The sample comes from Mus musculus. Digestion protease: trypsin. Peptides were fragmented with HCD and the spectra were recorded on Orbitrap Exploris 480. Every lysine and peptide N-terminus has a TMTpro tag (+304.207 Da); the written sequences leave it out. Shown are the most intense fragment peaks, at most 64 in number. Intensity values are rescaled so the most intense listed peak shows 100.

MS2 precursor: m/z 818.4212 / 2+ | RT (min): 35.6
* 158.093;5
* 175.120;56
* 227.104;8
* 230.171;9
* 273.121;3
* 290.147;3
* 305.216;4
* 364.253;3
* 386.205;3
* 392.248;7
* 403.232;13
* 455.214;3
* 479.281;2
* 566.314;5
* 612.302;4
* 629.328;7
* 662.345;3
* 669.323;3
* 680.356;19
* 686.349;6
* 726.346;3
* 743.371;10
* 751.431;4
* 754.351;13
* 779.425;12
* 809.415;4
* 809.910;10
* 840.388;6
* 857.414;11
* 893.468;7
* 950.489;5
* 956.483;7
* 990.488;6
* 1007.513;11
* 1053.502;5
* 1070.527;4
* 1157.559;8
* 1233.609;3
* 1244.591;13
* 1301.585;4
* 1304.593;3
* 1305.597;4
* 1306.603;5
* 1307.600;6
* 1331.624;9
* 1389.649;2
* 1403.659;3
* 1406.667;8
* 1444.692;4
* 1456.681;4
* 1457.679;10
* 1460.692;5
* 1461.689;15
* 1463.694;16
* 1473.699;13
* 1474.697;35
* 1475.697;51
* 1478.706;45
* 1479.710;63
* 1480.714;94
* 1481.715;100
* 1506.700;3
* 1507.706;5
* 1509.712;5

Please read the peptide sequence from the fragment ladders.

For the precursor at m/z 818.4212 in charge state 2+, the neutral mass is 1634.828 Da.

y series from the C-terminal end, starting value H2O + H+ (19.018):
y1 175.120: +156.102 = R
y2 290.147: +115.027 = D
y3 403.232: +113.085 = L/I
y5 629.328: +226.096 = possibly E + P (order not shown)
y6 686.349: +57.021 = G
y7 743.371: +57.022 = G
y8 857.414: +114.043 = N
y9 956.483: +99.069 = V
y10 1070.527: +114.044 = N
y11 1157.559: +87.032 = S
y12 1244.591: +87.032 = S
The gap from the last y ion to the whole peptide (MH+) is 391.24, which corresponds to S with the terminal +304.21

From the N-terminus, the b series, with one proton (1.007) as its origin:
b1 392.248: +391.241 = S with the terminal +304.21
b2 479.281: +87.033 = S
b3 566.314: +87.033 = S
b4 680.356: +114.042 = N
b5 779.425: +99.069 = V
b6 893.468: +114.043 = N
b7 950.489: +57.021 = G
b8 1007.513: +57.024 = G
b10 1233.609: +226.096 = possibly E + P (order not shown)
From the end of the b ladder to the whole peptide (MH+, less water): 384.22 = an unassigned stretch

Combined: SSSNVNGG[gap 226.096]LDR. These steps give only the mass of each gap. I and L are not distinguished.

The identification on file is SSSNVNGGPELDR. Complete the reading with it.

226.096: PE, 226.095 by calculation
Total: 1634.818 Da calculated, 1634.828 Da from the precursor.

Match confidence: 0.99
Identified fragments: 158.09 -> y1-NH3; 175.12 -> y1; 273.12 -> y2-NH3; 290.15 -> y2; 305.22 -> intact tag; 364.25 -> a1; 386.21 -> y3-NH3; 392.25 -> b1; 403.23 -> y3; 455.21 -> internal-PELD; 479.28 -> b2; 566.31 -> b3; 612.30 -> y5-NH3; 629.33 -> y5; 662.35 -> b4-H2O; 669.32 -> y6-NH3; 680.36 -> b4; 686.35 -> y6; 726.35 -> y7-NH3; 743.37 -> y7; 751.43 -> a5; 779.43 -> b5; 809.42 -> prec-H2O^2+; 809.91 -> prec-NH3^2+; 840.39 -> y8-NH3; 857.41 -> y8; 893.47 -> b6; 950.49 -> b7; 956.48 -> y9; 990.49 -> b8-NH3; 1007.51 -> b8; 1053.50 -> y10-NH3; 1070.53 -> y10; 1157.56 -> y11; 1233.61 -> b10; 1244.59 -> y12; 1444.69 -> b12-NH3